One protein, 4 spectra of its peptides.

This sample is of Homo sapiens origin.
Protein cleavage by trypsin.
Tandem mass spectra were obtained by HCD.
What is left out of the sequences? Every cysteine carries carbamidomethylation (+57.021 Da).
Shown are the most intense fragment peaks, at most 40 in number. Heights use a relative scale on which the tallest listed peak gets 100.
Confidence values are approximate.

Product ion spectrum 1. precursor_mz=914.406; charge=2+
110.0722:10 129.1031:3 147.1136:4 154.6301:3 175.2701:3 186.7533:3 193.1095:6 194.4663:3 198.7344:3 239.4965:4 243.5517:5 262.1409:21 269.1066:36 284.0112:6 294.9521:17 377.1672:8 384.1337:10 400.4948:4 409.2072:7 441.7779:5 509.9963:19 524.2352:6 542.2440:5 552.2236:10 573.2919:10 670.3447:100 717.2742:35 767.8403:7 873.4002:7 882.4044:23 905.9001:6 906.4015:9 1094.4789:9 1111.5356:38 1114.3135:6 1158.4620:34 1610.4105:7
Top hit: HMDSVM[Oxidation]PSQEPPVDDK
Match confidence: 0.99
Ion assignments:
110.0722,imm. H
129.1031,y1-H2O
147.1136,y1
262.1409,y2
269.1066,b2
377.1672,y3
384.1337,b3
409.2072,internal PPVD
524.2352,internal PPVDD
552.2236,b5-H2O
573.2919,y5
670.3447,y6
717.2742,b6
882.4044,p-CH4SO²⁺
1111.5356,y10
1158.4620,b10

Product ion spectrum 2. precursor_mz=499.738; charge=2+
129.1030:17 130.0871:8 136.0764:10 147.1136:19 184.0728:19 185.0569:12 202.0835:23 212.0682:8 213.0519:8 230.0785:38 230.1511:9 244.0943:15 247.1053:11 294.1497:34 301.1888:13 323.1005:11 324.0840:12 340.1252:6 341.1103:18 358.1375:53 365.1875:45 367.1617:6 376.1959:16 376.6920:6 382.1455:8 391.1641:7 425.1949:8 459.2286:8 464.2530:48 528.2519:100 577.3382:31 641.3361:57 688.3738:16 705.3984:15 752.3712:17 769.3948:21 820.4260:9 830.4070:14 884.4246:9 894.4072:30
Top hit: NDQIYAM[Oxidation]K
Match confidence: 0.99
Ion assignments:
129.1030,y1-H2O
130.0871,y1-NH3
136.0764,imm. Y
147.1136,y1
202.0835,a2
212.0682,b2-H2O
213.0519,b2-NH3
230.0785,b2
230.1511,y2-CH4SO
244.0943,internal DQ
294.1497,y2
301.1888,y3-CH4SO
340.1252,b3-H2O
341.1103,b3-NH3
358.1375,b3
365.1875,y3
376.6920,y6-NH3²⁺
382.1455,internal YAM[Oxidation]
464.2530,y4-CH4SO
528.2519,y4
577.3382,y5-CH4SO
641.3361,y5
705.3984,y6-CH4SO
752.3712,y6-NH3
769.3948,y6
820.4260,y7-CH4SO
884.4246,y7

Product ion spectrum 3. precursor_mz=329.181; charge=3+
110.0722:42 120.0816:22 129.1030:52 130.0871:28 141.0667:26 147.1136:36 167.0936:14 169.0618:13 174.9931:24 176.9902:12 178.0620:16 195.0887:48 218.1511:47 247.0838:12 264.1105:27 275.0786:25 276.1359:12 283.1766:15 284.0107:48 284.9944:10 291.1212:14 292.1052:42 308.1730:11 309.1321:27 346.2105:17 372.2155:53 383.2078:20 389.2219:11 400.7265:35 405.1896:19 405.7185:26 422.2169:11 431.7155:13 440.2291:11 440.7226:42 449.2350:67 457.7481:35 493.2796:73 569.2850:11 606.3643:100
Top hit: ANGHLFQAK
Match confidence: 0.99
Ion assignments:
110.0722,imm. H
120.0816,imm. F
129.1030,y1-H2O
130.0871,y1-NH3
147.1136,y1
167.0936,internal GH-CO
169.0618,b2-NH3
195.0887,internal GH
218.1511,y2
276.1359,internal FQ
308.1730,internal GHL
309.1321,internal NGH
346.2105,y3
372.2155,y6²⁺
389.2219,internal LFQ
400.7265,y7²⁺
422.2169,internal NGHL
449.2350,y8-NH3²⁺
457.7481,y8²⁺
493.2796,y4
606.3643,y5

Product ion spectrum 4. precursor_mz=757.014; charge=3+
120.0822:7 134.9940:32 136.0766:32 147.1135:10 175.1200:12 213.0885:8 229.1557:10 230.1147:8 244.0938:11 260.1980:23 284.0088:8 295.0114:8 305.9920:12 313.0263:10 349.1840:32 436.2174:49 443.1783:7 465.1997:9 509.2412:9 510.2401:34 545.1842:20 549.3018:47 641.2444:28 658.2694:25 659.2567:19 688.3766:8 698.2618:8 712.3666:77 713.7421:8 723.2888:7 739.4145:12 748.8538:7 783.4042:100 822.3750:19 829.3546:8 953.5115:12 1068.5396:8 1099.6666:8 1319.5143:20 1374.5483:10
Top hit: NEDADLPSEETDGIAYISSSR
Match confidence: 0.99
Ion assignments:
136.0766,imm. Y
175.1200,y1
244.0938,b2
349.1840,y3
436.2174,y4
443.1783,internal PSEE
545.1842,b5
549.3018,y5
641.2444,b6-NH3
658.2694,b6
659.2567,internal PSEETD
712.3666,y6
748.8538,y14-H2O²⁺
783.4042,y7
953.5115,y9
1068.5396,y10

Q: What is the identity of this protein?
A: Protein kinase C zeta type (PRKCZ, Q05513).

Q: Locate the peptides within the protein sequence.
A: ANGHLFQAK (128-136), HMDSVMPSQEPPVDDK (183-198), NEDADLPSEETDGIAYISSSR (199-219), NDQIYAMK (274-281).

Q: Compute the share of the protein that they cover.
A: Residue count: 54 covered of 592 total (9%).